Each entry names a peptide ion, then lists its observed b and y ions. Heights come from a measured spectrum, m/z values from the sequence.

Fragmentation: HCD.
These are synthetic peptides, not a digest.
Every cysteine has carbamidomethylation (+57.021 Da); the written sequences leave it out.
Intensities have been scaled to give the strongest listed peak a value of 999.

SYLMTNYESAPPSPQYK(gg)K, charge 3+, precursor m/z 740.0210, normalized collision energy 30
147.113	40	y1
251.103	549	b2
364.187	250	b3
389.251	60	y2
432.732	20	y6^2
481.259	70	y7^2
529.785	999	y8^2
552.314	80	y3
596.275	30	b5
680.373	20	y4
710.318	20	b6
777.425	320	y5
862.418	40	y14^2
864.457	100	y6
873.381	30	b7
927.938	30	y15^2
961.510	340	y7
984.480	30	y16^2
1058.563	919	y8
1129.600	70	y9
1216.632	90	y10
1345.675	40	y11
1508.738	20	y12

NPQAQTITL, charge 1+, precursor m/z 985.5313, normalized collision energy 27
212.103	140	b2
233.150	75	y2
340.162	591	b3
411.199	956	b4
539.257	827	b5
575.340	129	y5
640.305	999	b6
646.377	75	y6
753.389	719	b7
854.437	333	b8
871.488	354	y8

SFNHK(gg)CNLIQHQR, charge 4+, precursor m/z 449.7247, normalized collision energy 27
175.119	120	y1
220.622	80	y3^2
235.108	170	b2
284.651	60	y4^2
303.178	200	y2
341.193	100	y5^2
364.677	30	b5^2
397.735	120	y6^2
437.563	30	y9^3
440.236	529	y3
444.693	30	b6^2
454.757	70	y7^2
483.249	260	y10^3
486.210	30	b4
501.714	40	b7^2
521.264	999	y11^3
534.772	200	y8^2
558.256	150	b8^2
568.295	929	y4
570.286	360	y12^3
655.841	160	y9^2
681.379	370	y5
724.370	80	y10^2
794.463	50	y6
908.506	20	y7
1115.505	30	b8

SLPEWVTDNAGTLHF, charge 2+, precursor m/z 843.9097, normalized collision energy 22
201.123	20	b2
303.145	10	y2
427.219	20	b4
574.298	30	y5
613.298	30	b5
630.804	10	y11^2
645.336	10	y6
712.366	40	b6
743.852	999	y13^2
759.378	20	y7
874.405	30	y8
975.453	110	y9
1074.521	70	y10
1260.601	40	y11
1486.696	20	y13

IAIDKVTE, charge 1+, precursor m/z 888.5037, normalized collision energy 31
185.128	320	b2
298.213	100	b3
413.239	350	b4
476.271	210	y4
541.334	370	b5
591.298	140	y5
640.403	999	b6
704.383	50	y6
741.451	180	b7

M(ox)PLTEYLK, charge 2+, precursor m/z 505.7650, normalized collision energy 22
147.113	440	y1
245.095	400	b2
260.197	120	y2
358.180	280	b3
423.260	280	y3
432.247	400	y7^2
459.227	40	b4
552.303	200	y4
588.270	80	b5
653.350	999	y5
751.333	120	b6
766.435	759	y6
863.487	839	y7

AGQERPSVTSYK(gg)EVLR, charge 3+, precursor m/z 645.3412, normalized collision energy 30
129.066	120	b2
175.119	380	y1
257.124	80	b3
288.203	260	y2
363.680	100	b7^2
379.730	270	y5^2
387.271	320	y3
413.214	130	b8^2
461.261	509	y6^2
463.738	200	b9^2
504.777	200	y7^2
507.254	90	b10^2
516.314	999	y4
542.268	210	b5
555.301	150	y8^2
639.321	200	b6
696.878	50	y11^2
709.855	90	b12^2
726.353	270	b7
758.452	919	y5
774.376	40	b13^2
774.928	160	y12^2
823.910	40	b14^2
825.421	659	b8
839.450	400	y13^2
880.452	40	b15^2
903.479	250	y14^2
921.515	539	y6
926.469	390	b9
931.990	420	y15^2
1008.547	679	y7
1013.501	380	b10
1109.595	300	y8
1176.564	250	b11

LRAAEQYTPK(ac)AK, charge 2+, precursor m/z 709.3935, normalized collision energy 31
147.113	300	y1
218.150	370	y2
270.192	20	b2
388.255	100	y3
412.267	20	b4
416.719	30	b7^2
467.243	60	b8^2
485.308	899	y4
586.356	110	y5
600.822	70	b10^2
636.341	20	b11^2
669.368	170	b6
749.419	80	y6
832.431	210	b7
877.478	30	y7
933.479	999	b8
1148.595	100	y10
1200.637	360	b10
1271.674	260	b11

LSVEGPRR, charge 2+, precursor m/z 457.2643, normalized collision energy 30
175.119	470	y1
201.123	320	b2
243.151	999	y4^2
300.192	40	b3
307.672	80	y5^2
357.206	300	y6^2
400.722	629	y7^2
428.273	70	y3
429.234	70	b4
485.294	320	y4
614.337	180	y5
713.405	110	y6
739.410	230	b7
800.437	120	y7

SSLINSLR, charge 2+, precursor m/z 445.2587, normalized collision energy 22
175.071	250	b2
175.119	40	y1
288.155	320	b3
288.203	30	y2
301.685	30	y5^2
358.227	300	y6^2
375.235	120	y3
401.239	90	b4
401.743	60	y7^2
489.278	999	y4
602.362	879	y5
715.446	380	y6
802.478	30	y7

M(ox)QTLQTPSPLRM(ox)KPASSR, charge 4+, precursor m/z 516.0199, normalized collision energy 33
175.119	60	y1
259.140	110	y5^2
276.101	160	b2
349.183	40	y3
377.149	120	b3
386.885	80	y10^3
415.896	10	y11^3
420.220	70	y4
448.247	180	y12^3
474.756	20	y8^2
481.929	40	y13^3
490.233	120	b4
515.602	30	b13^3
517.273	250	y5
531.298	40	y9^2
579.824	390	y10^2
595.993	10	y16^3
618.292	110	b5
623.340	220	y11^2
645.368	20	y6
671.867	999	y12^2
719.339	30	b6
722.390	240	y13^2
786.420	110	y14^2
821.426	10	b14^2
842.962	10	y15^2

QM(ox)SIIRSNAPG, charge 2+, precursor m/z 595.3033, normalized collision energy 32
173.092	999	y2
244.129	90	y3
276.101	70	b2
363.133	10	b3
473.742	20	b8^2
509.261	20	b9^2
601.305	130	y6
714.389	240	y7
827.473	90	y8
914.505	509	y9
946.477	40	b8
1017.515	180	b9
1061.541	40	y10